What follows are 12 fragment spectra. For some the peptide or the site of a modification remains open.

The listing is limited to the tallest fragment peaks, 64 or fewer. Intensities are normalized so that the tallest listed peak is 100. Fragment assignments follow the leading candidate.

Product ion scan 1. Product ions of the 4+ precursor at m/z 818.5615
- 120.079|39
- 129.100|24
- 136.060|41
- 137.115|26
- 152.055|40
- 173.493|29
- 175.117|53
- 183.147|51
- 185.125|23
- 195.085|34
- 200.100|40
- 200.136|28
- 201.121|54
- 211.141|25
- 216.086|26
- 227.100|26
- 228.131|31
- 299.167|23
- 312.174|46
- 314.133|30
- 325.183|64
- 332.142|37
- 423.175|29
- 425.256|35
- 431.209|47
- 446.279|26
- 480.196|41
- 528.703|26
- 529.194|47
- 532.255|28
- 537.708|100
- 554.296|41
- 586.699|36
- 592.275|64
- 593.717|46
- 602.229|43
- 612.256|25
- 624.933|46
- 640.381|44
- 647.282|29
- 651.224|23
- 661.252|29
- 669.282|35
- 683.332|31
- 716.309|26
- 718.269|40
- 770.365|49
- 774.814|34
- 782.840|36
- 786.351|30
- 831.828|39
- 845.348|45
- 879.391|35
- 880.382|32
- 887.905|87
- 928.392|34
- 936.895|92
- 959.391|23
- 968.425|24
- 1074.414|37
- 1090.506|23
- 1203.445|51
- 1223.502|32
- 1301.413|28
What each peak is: 175.12 [y1 +R], 312.17 [y2 +H], 425.26 [y3 +L], 554.30 [y4 +E], 683.33 [y5 +E], 770.37 [y6 +S], 195.09 [b2 +GH], 332.14 [b3 +H], 431.21 [b4 +V], 532.26 [b5 +T], 647.28 [b6 +D], 586.70 [b10^2], 968.43 [y8-H3PO4], 661.25 [y11-H3PO4^2], 718.27 [y12-H3PO4^2], 774.81 [y13-H3PO4^2], 831.83 [y14-H3PO4^2], 936.90 [y16-H3PO4^2], 314.13 [b3-H2O], 845.35 [b8-H3PO4], 423.18 [b8-H3PO4^2], 959.39 [b9-H3PO4], 480.20 [b9-H3PO4^2], 1074.41 [b10-H3PO4], 537.71 [b10-H3PO4^2], 1203.45 [b11-H3PO4], 602.23 [b11-H3PO4^2], 183.15 [internal PL-CO], 200.14 [internal LN-CO], 201.12 [internal VT], 211.14 [internal PL], 227.10 [internal EP], 228.13 [internal LN], 299.17 [internal LNA], 325.18 [internal PLN]
Interpretation: GHHVTDS(+79.97)ENDEPLNLNAS(+79.97)DS(+79.97)ESEELHR
How sure: 0.90
Other candidates: GHHVTDS(+79.97)ENDEPLNLNAS(+79.97)DSES(+79.97)EELHR - 0.05
The doubt is over which residue is modified.
Elemental formula: C122H190N39O61P3
Protein match: Protein IWS1 homolog (IWS1, Q96ST2)

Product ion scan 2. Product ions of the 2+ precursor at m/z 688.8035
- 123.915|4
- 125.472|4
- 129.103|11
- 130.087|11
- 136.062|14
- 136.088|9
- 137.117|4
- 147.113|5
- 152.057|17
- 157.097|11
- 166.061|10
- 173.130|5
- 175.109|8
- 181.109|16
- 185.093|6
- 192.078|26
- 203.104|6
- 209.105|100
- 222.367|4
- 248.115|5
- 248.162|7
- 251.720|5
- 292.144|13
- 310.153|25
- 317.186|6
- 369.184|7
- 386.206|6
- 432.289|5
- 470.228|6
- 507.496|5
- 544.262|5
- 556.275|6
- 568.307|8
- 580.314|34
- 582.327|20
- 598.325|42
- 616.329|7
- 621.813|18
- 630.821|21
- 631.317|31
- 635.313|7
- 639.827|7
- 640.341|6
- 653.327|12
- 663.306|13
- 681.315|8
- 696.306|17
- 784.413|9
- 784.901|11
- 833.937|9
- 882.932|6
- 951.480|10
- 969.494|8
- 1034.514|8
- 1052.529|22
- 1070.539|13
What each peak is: 147.11 [y1 +K], 248.16 [y2 +T], 696.31 [y6], 209.11 [b2 +AH], 310.15 [b3 +T], 681.32 [b6 +FSH], 129.10 [y1-H2O], 130.09 [y1-NH3], 317.19 [y3-H3PO4], 598.33 [y6-H3PO4], 969.49 [y9-H3PO4], 1070.54 [y10-H3PO4], 292.14 [b3-H2O], 663.31 [b6-H2O], 181.11 [a2], 653.33 [a6], 157.10 [internal PS-CO], 185.09 [internal PS]
Interpretation: AHTFSHPPSS(+79.97)TK
How sure: 0.55
Other candidates: AHTFSHPPS(+79.97)STK - 0.40
The doubt is over which residue is modified.
Protein match: TBC1 domain family member 4 (TBC1D4, O60343)

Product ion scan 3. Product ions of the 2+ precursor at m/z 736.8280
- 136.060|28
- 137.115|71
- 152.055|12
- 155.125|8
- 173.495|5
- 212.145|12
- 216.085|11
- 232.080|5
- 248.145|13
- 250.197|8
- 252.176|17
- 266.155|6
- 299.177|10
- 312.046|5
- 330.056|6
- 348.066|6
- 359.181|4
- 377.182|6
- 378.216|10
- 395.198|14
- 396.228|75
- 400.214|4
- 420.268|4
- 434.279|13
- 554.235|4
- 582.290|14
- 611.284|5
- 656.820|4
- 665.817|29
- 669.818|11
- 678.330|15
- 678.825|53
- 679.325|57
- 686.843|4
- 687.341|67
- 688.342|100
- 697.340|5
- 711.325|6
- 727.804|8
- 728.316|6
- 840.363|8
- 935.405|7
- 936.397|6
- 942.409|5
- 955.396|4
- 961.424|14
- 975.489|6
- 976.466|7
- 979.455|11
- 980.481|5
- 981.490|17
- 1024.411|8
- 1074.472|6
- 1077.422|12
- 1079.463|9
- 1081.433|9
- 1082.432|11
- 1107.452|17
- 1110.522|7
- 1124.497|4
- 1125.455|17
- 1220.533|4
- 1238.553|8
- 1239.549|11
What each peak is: 155.13 [y1 +K(+8.01)], 212.15 [y2 +G], 299.18 [y3 +S], 396.23 [y4 +P], 582.29 [y6 +GE], 711.33 [y7 +E], 840.36 [y8 +E], 955.40 [y9 +D], 250.20 [b2 +K(+8.01)L], 137.12 [y1-H2O], 378.22 [y4-H2O], 1024.41 [y10-H3PO4], 1125.46 [y11-H3PO4], 1238.55 [y12-H3PO4], 420.27 [b4-H3PO4], 1220.53 [b12-H3PO4], 1239.55 [y12-H3PO4 13C]
Interpretation: K(+8.01)LTS(+79.97)DEEGEPSGK(+8.01)
How sure: 0.90
Other candidates: K(+8.01)LT(+79.97)SDEEGEPSGK(+8.01) - 0.10
The doubt is over which residue is modified.
Elemental formula: C44[13C]12H94N11[15N]4O28P
Protein match: RNA polymerase-associated protein LEO1 (LEO1, Q8WVC0)

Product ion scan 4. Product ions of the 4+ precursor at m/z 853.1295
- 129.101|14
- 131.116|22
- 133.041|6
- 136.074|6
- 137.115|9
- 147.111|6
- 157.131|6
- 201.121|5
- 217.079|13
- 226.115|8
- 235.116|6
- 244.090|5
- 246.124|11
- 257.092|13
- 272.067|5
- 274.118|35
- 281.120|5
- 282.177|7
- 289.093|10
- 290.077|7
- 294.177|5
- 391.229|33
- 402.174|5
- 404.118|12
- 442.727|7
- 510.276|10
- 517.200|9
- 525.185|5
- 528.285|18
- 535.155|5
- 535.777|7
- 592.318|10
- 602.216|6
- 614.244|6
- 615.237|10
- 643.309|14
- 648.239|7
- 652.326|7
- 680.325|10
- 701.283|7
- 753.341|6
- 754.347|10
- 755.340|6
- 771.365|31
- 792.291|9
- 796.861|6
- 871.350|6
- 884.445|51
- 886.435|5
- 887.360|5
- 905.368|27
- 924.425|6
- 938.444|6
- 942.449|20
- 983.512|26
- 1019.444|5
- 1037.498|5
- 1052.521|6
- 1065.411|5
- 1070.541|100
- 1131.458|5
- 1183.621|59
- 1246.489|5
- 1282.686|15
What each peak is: 147.11 [y1 +K], 294.18 [y2 +F], 391.23 [y3 +P], 528.29 [y4 +H], 643.31 [y5 +D], 771.37 [y6 +Q], 884.45 [y7 +I], 442.73 [y7^2], 983.51 [y8 +V], 1070.54 [y9 +S], 535.78 [y9^2], 1183.62 [y10 +I], 592.32 [y10^2], 1282.69 [y11 +V], 274.12 [b2 +IC(+57.02)], 402.17 [b3 +Q], 517.20 [b4 +D], 648.24 [b5 +M], 905.37 [b7 +KE], 1131.46 [b9 +PE], 1246.49 [b10 +D], 129.10 [y1-H2O], 510.28 [y4-H2O], 754.35 [y6-NH3], 887.36 [b7-H2O], 615.24 [b10-NH3^2], 871.35 [b15-H3PO4^2], 246.12 [a2], 201.12 [internal IS], 235.12 [internal HP], 244.09 [internal QD], 289.09 [internal C(+57.02)Q], 404.12 [internal C(+57.02)QD], 535.16 [internal C(+57.02)QDM], 133.04 [imm(C(cam))], 755.34 [y6-NH3 13C]
Interpretation: IC(+57.02)QDMKEPEDNS(+79.97)PNTC(+57.02)QVISVIQDHPFK
How sure: 0.95
Other candidates: IC(+57.02)QDMKEPEDNSPNT(+79.97)C(+57.02)QVISVIQDHPFK - 0.05
The doubt is over which residue is modified.
Elemental formula: C140H222N39O52PS3
Protein match: Hemogen (HEMGN, Q9BXL5)

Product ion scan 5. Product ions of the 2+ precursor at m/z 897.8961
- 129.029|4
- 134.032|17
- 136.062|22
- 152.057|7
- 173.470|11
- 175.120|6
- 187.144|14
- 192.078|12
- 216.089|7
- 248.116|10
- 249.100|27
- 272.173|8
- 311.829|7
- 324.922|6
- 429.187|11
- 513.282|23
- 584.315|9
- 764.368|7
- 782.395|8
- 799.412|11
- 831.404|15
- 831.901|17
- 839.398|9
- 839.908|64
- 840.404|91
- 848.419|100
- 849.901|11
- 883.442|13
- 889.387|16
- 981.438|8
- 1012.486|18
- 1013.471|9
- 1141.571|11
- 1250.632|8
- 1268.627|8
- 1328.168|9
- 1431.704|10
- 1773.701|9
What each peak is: 175.12 [y1 +R], 272.17 [y2 +P], 513.28 [y5 +PGS], 584.32 [y6 +A], 429.19 [b3 +QHY], 782.40 [y8-H3PO4], 883.44 [y9-H3PO4], 1012.49 [y10-H3PO4], 1268.63 [y12-H3PO4], 1431.70 [y13-H3PO4], 248.12 [b2-H2O], 249.10 [b2-NH3], 889.39 [parent-NH3^2]
Interpretation: QHYQKETES(+79.97)APGSPR
How sure: 0.90
Other candidates: QHYQKET(+79.97)ESAPGSPR - 0.05
The doubt is over which residue is modified.
Elemental formula: C72H112N23O29P
Protein match: La-related protein 1 (LARP1, Q6PKG0)

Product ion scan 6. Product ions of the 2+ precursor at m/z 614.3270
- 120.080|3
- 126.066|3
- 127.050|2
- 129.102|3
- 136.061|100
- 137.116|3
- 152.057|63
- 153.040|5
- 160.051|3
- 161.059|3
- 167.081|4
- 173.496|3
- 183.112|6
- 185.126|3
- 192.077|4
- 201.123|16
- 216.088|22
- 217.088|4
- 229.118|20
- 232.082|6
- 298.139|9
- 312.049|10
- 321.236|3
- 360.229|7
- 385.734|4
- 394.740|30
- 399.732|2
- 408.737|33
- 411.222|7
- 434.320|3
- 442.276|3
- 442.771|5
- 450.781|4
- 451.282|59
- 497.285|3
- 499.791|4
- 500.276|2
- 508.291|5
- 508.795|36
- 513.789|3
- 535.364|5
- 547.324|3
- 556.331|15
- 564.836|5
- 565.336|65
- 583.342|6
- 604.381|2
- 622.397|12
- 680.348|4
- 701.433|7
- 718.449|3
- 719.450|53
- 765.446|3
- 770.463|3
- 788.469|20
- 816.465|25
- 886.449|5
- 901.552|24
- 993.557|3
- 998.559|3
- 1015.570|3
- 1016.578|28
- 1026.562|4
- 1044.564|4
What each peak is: 321.24 [y2 +R(+10.01)K(+8.01)], 434.32 [y3 +L], 535.36 [y4 +T], 622.40 [y5 +S], 719.45 [y6 +P], 360.23 [y6^2], 886.45 [y7 +S(+79.97)], 229.12 [b2 +ID], 137.12 [y1-H2O], 701.43 [y6-H2O], 788.47 [y7-H3PO4], 394.74 [y7-H3PO4^2], 901.55 [y8-H3PO4], 451.28 [y8-H3PO4^2], 1016.58 [y9-H3PO4], 508.80 [y9-H3PO4^2], 411.22 [b4-H3PO4], 201.12 [a2], 565.34 [parent-H3PO4^2]
Interpretation: IDIS(+79.97)PSTLR(+10.01)K(+8.01)
How sure: 0.99
Elemental formula: C37[13C]12H89N8[15N]6O19P
Protein match: Bcl-2-associated transcription factor 1 (BCLAF1, Q9NYF8)

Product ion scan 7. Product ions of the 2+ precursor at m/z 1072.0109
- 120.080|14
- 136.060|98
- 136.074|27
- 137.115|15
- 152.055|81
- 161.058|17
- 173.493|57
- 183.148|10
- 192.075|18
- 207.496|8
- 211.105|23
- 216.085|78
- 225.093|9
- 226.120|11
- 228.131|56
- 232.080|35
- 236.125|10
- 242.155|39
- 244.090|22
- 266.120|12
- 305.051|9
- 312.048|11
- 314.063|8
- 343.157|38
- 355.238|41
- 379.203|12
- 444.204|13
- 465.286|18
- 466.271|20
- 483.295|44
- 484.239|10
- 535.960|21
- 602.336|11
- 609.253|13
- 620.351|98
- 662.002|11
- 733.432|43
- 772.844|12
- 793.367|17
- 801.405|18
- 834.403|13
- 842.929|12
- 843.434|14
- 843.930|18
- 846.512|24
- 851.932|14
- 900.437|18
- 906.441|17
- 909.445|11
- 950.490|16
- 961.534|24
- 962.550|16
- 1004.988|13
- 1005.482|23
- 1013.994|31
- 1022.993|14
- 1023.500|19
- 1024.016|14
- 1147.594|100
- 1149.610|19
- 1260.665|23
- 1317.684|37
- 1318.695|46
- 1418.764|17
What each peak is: 242.16 [y2 +SK(+8.01)], 355.24 [y3 +L], 483.30 [y4 +Q], 620.35 [y5 +H], 733.43 [y6 +I], 846.51 [y7 +I], 961.53 [y8 +D], 1147.59 [y10 +GE], 1260.67 [y11 +L], 1317.68 [y12 +G], 1418.76 [y13 +T], 228.13 [b2 +VQ], 343.16 [b3 +D], 444.20 [b4 +T], 137.12 [y1-H2O], 465.29 [y4-H2O], 466.27 [y4-NH3], 602.34 [y5-H2O], 801.41 [y15-H3PO4^2], 851.93 [y16-H3PO4^2], 909.45 [y17-H3PO4^2], 211.11 [b2-NH3], 1022.99 [parent-H3PO4^2], 244.09 [internal QD], 266.12 [internal HQ], 379.20 [internal IHQ], 962.55 [y8 13C], 1023.50 [parent-H3PO4^2 13C], 1024.02 [parent-H3PO4^2 13C2], 1318.70 [y12 13C]
Interpretation: VQDTS(+79.97)NTGLGEDIIHQLSK(+8.01)
How sure: 0.95
Elemental formula: C80[13C]6H144N23[15N]2O36P
Protein match: WD repeat-containing protein 75 (WDR75, Q8IWA0)

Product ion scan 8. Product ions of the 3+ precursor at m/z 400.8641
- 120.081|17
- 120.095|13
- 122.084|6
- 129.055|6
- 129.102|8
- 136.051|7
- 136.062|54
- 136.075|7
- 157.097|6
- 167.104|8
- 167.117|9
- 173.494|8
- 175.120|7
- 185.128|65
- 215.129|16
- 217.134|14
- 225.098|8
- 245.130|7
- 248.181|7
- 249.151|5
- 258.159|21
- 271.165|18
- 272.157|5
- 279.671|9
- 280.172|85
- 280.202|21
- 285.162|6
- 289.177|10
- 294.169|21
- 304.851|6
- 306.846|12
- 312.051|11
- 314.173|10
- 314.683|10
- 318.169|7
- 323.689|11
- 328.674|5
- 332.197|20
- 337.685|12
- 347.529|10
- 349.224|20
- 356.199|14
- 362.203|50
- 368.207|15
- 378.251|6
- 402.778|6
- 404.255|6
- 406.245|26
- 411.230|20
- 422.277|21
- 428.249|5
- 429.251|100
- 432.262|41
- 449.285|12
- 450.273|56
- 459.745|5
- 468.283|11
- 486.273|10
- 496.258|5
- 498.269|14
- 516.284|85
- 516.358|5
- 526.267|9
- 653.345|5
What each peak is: 185.13 [y1 +R(+10.01)], 332.20 [y2 +F], 429.25 [y3 +P], 215.13 [y3^2], 516.28 [y4 +S], 653.35 [y5 +H], 280.20 [b2 +R(+10.01)L], 167.12 [y1-H2O], 498.27 [y4-H2O], 318.17 [y5-H2O^2], 349.22 [b3-H3PO4], 450.27 [b4-H3PO4], 294.17 [b5-H3PO4^2], 337.69 [b6-H3PO4^2], 459.75 [b8-H3PO4^2], 368.21 [parent-H3PO4^3], 217.13 [internal PF-CO], 225.10 [internal HS], 245.13 [internal PF], 120.08 [imm(F)]
Interpretation: R(+10.01)LS(+79.97)THSPFR(+10.01)
How sure: 0.80
Other candidates: R(+10.01)LST(+79.97)HSPFR(+10.01) - 0.15
The doubt is over which residue is modified.
Protein match: Protein 4.1 (EPB41, P11171)

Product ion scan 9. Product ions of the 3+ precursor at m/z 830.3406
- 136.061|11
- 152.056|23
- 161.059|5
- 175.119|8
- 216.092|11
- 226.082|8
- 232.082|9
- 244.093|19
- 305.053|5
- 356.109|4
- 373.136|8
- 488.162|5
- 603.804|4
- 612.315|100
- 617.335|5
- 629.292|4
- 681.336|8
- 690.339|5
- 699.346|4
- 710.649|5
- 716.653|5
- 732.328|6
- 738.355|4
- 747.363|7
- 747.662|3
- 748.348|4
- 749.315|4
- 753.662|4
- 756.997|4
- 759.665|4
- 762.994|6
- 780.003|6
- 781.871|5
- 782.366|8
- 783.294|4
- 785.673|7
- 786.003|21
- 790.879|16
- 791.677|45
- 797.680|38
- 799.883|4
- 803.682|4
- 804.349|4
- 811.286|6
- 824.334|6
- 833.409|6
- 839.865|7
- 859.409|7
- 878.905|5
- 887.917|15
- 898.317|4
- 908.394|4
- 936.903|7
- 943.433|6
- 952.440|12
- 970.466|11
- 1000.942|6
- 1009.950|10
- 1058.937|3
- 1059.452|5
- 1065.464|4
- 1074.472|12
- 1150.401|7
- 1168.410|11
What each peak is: 175.12 [y1 +R], 617.34 [y6], 833.41 [y8 +SE], 970.47 [y9 +H], 612.32 [y11^2 +PR], 839.87 [y15^2], 908.39 [y16^2 +H], 936.90 [y17^2 +G], 1058.94 [y19^2 +DE], 749.32 [y20^3 +E], 244.09 [b2 +NE], 373.14 [b3 +E], 488.16 [b4 +D], 811.29 [b7 +EGH], 898.32 [b8 +S], 603.80 [y11-NH3^2], 690.34 [y13-H3PO4^2], 747.36 [y14-H3PO4^2], 790.88 [y15-H3PO4^2], 859.41 [y16-H3PO4^2], 887.92 [y17-H3PO4^2], 1009.95 [y19-H3PO4^2], 1074.47 [y20-H3PO4^2], 226.08 [b2-H2O], 356.11 [b3-NH3], 1168.41 [b11-H3PO4], 783.29 [a7], 797.68 [parent-H3PO4^3], 824.33 [parent-H2O^3], 1059.45 [y19^2 13C]
Interpretation: NEEDEGHSNSS(+79.97)PRHSEAATAQR
How sure: 0.85
Other candidates: NEEDEGHSNS(+79.97)SPRHSEAATAQR - 0.10
The doubt is over which residue is modified.
Elemental formula: C93H146N35O44P
Protein match: Heterogeneous nuclear ribonucleoprotein D0 (HNRNPD, Q14103)

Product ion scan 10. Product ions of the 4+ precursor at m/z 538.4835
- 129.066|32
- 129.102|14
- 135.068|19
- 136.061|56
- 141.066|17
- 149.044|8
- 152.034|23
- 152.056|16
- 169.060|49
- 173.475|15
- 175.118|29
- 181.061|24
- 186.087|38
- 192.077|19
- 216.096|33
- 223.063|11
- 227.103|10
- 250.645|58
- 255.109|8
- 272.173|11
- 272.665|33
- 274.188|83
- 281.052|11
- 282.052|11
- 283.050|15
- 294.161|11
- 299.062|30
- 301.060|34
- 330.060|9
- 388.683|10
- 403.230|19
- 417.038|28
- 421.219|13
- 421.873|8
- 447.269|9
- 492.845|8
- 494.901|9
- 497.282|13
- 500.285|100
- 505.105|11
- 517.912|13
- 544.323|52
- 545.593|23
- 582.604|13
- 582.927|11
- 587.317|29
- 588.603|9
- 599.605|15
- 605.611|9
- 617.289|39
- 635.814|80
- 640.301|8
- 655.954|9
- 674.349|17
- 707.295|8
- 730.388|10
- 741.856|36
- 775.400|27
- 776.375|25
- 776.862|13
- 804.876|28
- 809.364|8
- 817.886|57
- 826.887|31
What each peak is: 175.12 [y1 +R], 274.19 [y2 +V], 403.23 [y3 +E], 500.29 [y4 +P], 250.65 [y4^2], 587.32 [y5 +S], 294.16 [y5^2], 674.35 [y6 +S], 775.40 [y7 +T], 635.81 [y11^2], 741.86 [y13^2 +PD], 494.90 [y13^3], 655.95 [y17^3], 186.09 [b2 +GQ], 776.38 [y14-H3PO4^2], 826.89 [y15-H3PO4^2], 169.06 [b2-NH3], 255.11 [b3-H2O], 216.10 [internal QS], 227.10 [internal PE]
Interpretation: GQSQTS(+79.97)PDHRSDTSSPEVR
How sure: 0.95
Elemental formula: C81H132N29O38P
Protein match: Serine/arginine repetitive matrix protein 2 (SRRM2, Q9UQ35)

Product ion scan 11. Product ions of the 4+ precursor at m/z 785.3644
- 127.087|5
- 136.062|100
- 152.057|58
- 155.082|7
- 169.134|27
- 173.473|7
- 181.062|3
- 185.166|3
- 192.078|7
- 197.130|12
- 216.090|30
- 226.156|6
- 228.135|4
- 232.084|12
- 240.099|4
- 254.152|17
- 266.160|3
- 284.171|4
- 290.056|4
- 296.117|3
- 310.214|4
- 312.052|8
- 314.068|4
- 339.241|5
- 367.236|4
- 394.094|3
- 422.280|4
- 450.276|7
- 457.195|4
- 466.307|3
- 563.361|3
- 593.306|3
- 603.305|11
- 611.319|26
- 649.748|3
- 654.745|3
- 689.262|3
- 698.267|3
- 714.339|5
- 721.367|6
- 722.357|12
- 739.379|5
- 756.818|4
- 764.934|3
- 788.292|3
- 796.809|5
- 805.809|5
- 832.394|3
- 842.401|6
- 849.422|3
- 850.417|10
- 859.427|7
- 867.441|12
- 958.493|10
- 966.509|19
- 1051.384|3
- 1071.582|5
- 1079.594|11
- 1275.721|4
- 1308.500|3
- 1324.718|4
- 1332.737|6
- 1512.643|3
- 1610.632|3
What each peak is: nothing assigned
Interpretation: not identified

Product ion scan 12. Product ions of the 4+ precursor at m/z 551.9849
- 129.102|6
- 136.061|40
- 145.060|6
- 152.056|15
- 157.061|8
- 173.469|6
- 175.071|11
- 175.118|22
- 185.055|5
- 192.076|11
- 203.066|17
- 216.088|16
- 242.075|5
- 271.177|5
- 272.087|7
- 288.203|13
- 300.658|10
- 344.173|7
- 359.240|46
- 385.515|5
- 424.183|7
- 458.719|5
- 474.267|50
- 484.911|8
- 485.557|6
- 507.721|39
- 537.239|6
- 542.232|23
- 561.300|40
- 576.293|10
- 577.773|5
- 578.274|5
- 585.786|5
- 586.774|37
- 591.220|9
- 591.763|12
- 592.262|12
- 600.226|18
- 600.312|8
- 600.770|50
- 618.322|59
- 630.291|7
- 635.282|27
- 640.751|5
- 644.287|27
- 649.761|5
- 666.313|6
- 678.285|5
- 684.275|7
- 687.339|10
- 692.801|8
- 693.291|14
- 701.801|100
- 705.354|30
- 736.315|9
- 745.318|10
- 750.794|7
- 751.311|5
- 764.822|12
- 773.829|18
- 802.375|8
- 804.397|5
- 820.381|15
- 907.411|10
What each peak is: 175.12 [y1 +R], 288.20 [y2 +L], 359.24 [y3 +A], 474.27 [y4 +D], 561.30 [y5 +S], 618.32 [y6 +G], 705.35 [y7 +S], 820.38 [y8 +D], 907.41 [y9 +S], 600.23 [b11^2], 649.76 [b12^2 +V], 750.79 [b14^2 +SD], 271.18 [y2-NH3], 600.31 [y6-H2O], 300.66 [y6-H2O^2], 687.34 [y7-H2O], 344.17 [y7-H2O^2], 802.38 [y8-H2O], 185.06 [b2-NH3], 542.23 [b5-H3PO4], 507.72 [b10-H3PO4^2], 591.22 [b11-H2O^2], 600.77 [b12-H3PO4^2], 640.75 [b12-H2O^2], 644.29 [b13-H3PO4^2], 684.28 [b13-H2O^2], 701.80 [b14-H3PO4^2], 745.32 [b15-H3PO4^2], 773.83 [b16-H3PO4^2], 145.06 [internal SG], 175.07 [internal DS-CO], 203.07 [internal DS]
Interpretation: NSS(+79.97)RDSGRGDSVSDSGSDALR
How sure: 0.45
Other candidates: NS(+79.97)SRDSGRGDSVSDSGSDALR - 0.45; NSSRDS(+79.97)GRGDSVSDSGSDALR - 0.10
The doubt is over which residue is modified.
Protein match: Programmed cell death protein 4 (PDCD4, Q53EL6)

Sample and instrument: Biological source: Homo sapiens. MS used: Orbitrap Fusion.